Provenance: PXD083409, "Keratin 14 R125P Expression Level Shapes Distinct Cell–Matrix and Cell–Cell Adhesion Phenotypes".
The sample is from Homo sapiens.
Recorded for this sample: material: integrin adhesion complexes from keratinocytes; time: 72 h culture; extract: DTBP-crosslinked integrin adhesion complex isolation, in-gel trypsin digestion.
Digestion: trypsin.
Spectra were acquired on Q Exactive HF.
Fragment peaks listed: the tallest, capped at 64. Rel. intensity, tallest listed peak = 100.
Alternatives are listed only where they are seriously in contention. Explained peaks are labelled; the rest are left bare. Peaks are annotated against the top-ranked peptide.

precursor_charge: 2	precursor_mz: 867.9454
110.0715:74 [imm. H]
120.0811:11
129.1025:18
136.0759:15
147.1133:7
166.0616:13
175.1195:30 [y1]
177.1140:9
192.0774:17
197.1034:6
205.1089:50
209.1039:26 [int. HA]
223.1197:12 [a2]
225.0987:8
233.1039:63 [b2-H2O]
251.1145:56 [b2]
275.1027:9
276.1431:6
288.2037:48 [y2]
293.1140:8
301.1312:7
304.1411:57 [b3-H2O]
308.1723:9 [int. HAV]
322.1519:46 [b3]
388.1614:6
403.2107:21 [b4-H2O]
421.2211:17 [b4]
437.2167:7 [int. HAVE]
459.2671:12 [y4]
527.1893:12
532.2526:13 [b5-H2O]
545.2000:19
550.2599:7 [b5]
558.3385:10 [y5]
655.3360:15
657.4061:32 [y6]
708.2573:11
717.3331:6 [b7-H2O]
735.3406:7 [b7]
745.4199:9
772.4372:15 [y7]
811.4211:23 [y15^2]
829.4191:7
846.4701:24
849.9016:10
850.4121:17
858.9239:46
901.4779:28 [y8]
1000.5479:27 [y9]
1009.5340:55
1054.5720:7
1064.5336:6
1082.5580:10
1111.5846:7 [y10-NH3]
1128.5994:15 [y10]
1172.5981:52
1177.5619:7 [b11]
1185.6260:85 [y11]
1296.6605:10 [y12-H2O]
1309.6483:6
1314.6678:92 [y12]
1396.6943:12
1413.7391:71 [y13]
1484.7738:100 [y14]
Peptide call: [Acetyl]-AHAVEGQVEDVVGNLR, 90%
PTMs: acetylation on the N-terminus
Calculated monoisotopic mass: 1733.8697 Da
Matched intensity: 67%
Backbone bonds with an ion: 14 of 15
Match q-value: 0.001
From protein: Laminin subunit beta-3 (LAMB3, Q13751)
Location: 973-988
Organism: Homo sapiens
Neutral mass: 1733.876 Da
Order not shown by the fragments: G13-N14